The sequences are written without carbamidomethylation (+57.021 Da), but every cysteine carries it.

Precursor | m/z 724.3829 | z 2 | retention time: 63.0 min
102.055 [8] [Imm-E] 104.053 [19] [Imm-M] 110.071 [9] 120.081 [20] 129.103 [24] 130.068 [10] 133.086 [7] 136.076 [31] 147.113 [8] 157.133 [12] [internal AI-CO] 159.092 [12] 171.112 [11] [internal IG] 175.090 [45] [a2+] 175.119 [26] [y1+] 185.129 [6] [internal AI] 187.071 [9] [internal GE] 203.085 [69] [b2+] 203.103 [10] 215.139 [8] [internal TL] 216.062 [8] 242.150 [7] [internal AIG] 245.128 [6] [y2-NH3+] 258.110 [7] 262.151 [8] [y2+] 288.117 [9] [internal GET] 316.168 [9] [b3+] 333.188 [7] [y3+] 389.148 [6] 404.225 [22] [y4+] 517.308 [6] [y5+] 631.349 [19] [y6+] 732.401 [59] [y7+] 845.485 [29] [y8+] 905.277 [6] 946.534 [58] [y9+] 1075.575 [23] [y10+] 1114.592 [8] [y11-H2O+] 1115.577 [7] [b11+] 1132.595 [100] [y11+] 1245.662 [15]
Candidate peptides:
#1 MAIGETLTNIAASR (99%)
PTMs: none
Calculated monoisotopic mass: 1446.7501 Da
Precursor error: +0.8 ppm
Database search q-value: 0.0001
Precursor neutral mass: 1446.751 Da
Stretches of unproven order: M1-A2

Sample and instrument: Proteolysis: trypsin. Note that the data were acquired on Q Exactive with HCD fragmentation.